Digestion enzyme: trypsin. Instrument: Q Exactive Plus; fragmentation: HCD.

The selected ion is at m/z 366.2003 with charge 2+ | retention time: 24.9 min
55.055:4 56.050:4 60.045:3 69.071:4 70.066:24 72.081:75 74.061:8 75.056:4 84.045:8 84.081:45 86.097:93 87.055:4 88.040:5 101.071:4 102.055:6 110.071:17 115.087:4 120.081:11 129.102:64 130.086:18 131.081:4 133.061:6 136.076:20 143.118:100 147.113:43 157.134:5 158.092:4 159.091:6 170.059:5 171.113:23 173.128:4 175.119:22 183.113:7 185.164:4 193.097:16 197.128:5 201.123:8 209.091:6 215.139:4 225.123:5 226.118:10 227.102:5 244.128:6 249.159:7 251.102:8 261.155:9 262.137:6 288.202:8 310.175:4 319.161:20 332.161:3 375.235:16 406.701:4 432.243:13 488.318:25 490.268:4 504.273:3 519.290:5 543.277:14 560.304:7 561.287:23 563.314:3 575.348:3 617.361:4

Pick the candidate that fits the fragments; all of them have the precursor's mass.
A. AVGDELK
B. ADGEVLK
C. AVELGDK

Answer: C (AVELGDK). Matched fragment ions of the b and y series: 4 for A, 1 for B and 6 for C.

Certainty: 99%
Assignments: 72.08 is immonium V, 84.05 is immonium E-H2O, 84.08 is immonium K-NH3, 86.10 is immonium L/I, 88.04 is immonium D, 102.06 is immonium E, 129.10 is y1-H2O, 130.09 is y1-NH3, 143.12 is a2, 147.11 is y1, 171.11 is b2, 244.13 is y2-H2O, 262.14 is y2, 319.16 is y3, 432.24 is y4, 543.28 is y5-H2O, 561.29 is y5